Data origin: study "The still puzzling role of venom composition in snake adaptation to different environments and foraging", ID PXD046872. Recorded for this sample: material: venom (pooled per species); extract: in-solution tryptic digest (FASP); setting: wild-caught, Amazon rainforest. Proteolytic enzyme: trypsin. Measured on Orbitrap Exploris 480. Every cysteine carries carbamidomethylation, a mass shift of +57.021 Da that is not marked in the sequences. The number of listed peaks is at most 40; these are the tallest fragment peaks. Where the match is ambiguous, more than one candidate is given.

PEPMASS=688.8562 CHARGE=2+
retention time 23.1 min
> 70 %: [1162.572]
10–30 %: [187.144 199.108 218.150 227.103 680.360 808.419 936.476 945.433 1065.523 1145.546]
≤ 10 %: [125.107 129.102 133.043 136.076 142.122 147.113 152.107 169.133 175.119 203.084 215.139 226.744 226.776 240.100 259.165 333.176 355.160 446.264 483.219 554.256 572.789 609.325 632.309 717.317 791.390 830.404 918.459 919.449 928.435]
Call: LTPEQQAYLDAK (99%)
PTMs: none
Chemical formula: C61H97N15O21
Theoretical neutral mass: 1375.6983 Da
Error: -0.4 ppm
Intensity explained: 85%
Backbone bonds with an ion: 11 of 11
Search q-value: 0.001
Observed mass: 1375.698 Da
Cleavage: one end was not made by the enzyme
Order taken from the database: none
Matched peaks:
129.102,y1-H2O
136.076,imm Y
147.113,y1
187.144,a2
199.108,TP internal
215.139,b2
218.150,y2
227.103,PE internal
333.176,y3
355.160,PEQ internal
446.264,y4
483.219,PEQQ internal
554.256,PEQQA internal
572.789,y10-H2O^2
609.325,y5
632.309,y11^2
680.360,y6
717.317,PEQQAY internal
791.390,y7-NH3
808.419,y7
918.459,y8-H2O
919.449,y8-NH3
936.476,y8
1065.523,y9
1145.546,y10-NH3
1162.572,y10